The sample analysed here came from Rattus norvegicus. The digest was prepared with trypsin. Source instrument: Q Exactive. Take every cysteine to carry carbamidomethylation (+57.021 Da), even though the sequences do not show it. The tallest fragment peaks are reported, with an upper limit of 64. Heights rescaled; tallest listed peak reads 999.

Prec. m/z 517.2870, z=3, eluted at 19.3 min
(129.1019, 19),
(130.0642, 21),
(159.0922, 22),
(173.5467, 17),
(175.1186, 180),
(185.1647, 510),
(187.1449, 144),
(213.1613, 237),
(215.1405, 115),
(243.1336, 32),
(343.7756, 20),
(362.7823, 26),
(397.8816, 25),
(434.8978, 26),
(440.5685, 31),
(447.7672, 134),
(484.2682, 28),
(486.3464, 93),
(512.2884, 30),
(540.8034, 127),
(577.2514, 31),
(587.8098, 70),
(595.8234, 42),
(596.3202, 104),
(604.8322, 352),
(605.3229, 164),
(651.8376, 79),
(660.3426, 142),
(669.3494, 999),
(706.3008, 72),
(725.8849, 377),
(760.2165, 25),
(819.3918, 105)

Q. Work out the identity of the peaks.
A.
- y1, 175.1186
- a2, 185.1647
- b2, 213.1613
- internal-LE-CO, 215.1405
- internal-LE, 243.1336
- y7++, 447.7672
- y4, 486.3464
- y8++, 512.2884
- y9++, 540.8034
- y10-H2O++, 595.8234
- y10-NH3++, 596.3202
- y10++, 604.8322
- y11-H2O++, 660.3426
- y11++, 669.3494
- y12++, 725.8849

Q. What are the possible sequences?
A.
* VLEQGEHRDVVIR (prob. 99%)